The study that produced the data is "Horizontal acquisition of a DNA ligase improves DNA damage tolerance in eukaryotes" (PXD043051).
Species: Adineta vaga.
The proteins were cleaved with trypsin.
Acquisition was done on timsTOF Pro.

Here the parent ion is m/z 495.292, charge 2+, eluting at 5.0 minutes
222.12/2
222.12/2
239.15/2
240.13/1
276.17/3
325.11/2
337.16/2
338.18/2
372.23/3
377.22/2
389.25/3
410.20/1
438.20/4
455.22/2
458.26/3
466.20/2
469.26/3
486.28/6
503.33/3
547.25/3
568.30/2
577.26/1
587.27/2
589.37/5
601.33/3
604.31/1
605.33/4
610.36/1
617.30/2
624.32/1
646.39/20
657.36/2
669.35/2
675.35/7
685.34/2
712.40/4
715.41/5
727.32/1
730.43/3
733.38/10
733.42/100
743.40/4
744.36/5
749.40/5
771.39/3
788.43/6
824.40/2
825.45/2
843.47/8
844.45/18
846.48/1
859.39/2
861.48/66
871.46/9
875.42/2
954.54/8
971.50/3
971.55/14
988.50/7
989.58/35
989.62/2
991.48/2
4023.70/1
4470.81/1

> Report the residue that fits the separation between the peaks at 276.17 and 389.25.
The gap equals 113.08 and corresponds to leucine or isoleucine (L/I), which has a residue mass of 113.08.

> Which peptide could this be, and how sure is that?
KQSGSLLTR 99%

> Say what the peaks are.
mz,ion
239.15,b2-H2O+
240.13,b2-NH3+
276.17,y2+
372.23,y3-NH3+
389.25,y3+
486.28,precursor-H2O++
589.37,y5+
601.33,b6+
646.39,y6+
715.41,y7-H2O+
733.42,y7+
843.47,y8-H2O+
844.45,y8-NH3+
861.48,y8+
989.58,precursor+

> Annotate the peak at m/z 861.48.
The peak at m/z 861.48 is the ion y8+, which here means the last 8 residues (QSGSLLTR), charge 1+.

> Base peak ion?
The signal at m/z 733.42 is annotated y7+: the last 7 residues (SGSLLTR), charge 1+.

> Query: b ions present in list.
b6.

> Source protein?
Enoyl reductase (ER) domain-containing protein (EDS130_LOCUS1061, A0A814E3E7, Adineta ricciae), residues 159 to 167; it is shared, with other genes numbering 6.